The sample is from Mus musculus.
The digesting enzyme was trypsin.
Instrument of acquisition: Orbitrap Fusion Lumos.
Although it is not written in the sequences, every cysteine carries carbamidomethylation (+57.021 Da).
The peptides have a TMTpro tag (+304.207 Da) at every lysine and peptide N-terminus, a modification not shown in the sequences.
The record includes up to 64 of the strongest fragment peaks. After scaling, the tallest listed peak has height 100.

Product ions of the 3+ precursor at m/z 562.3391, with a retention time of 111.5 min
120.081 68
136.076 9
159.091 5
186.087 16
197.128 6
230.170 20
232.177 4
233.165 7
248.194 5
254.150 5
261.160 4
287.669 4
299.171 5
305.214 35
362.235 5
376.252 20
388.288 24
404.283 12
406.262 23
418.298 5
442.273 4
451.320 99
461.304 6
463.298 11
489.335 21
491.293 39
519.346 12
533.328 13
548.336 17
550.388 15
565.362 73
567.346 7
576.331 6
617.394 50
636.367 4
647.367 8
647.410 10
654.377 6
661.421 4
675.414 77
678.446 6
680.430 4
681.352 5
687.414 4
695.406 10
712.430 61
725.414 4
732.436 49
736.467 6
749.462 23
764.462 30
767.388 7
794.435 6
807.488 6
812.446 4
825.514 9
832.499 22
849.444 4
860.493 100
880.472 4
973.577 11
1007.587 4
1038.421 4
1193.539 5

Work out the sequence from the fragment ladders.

The 3+ precursor ion, m/z 562.3391, has neutral mass 1683.995 Da.

Starting from water plus a proton (19.018), the y series reads from the C-terminus:
y1 451.320: +432.302 = K(+304.21)
y2 565.362: +114.042 = N
y3 712.430: +147.068 = F
y4 825.514: +113.084 = L/I
From the last y ion up to MH+: 859.49 = unidentified residues

Reading from the N-terminal end, the b series starts at a proton (1.007):
b1 491.293: +490.286 = W with the terminal +304.21
b3 675.414: +184.121 = a gap that could be A + L/I
b4 732.436: +57.022 = G
b5 860.493: +128.057 = Q
b6 973.577: +113.084 = L/I
Taking water and the last b ion from MH+ leaves 693.42 = unidentified residues

Result: W[184.121]GQLFNK, incomplete where a mass is shown. L stands for leucine or isoleucine, which have the same mass.

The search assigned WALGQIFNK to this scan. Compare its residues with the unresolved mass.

AL weighs 184.121, for the gap of 184.121.
The whole peptide comes to 1683.996 Da, against 1683.995 measured.

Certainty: 99%
Explained peaks: y(1) 451.320; y(2) 565.362; y(3) 712.430; y(4) 825.514; b(1) 491.293; b(3) 675.414; b(4) 732.436; b(5) 860.493; b(6) 973.577; y(2)-NH3 548.336; y(3)-NH3 695.406; a(1) 463.298; a(5) 832.499; internal GQ 186.087; internal IF-CO 233.165; internal IF 261.160; internal LGQ 299.171; immonium F 120.081; immonium W 159.091; cleaved tag 305.214
Probable co-eluting peptide: ALQFLEQVK [z=3] - b(2) 489.335; y(2) 550.388; b(3) 617.394; y(3) 678.446; b(4) 764.462; y(4) 807.488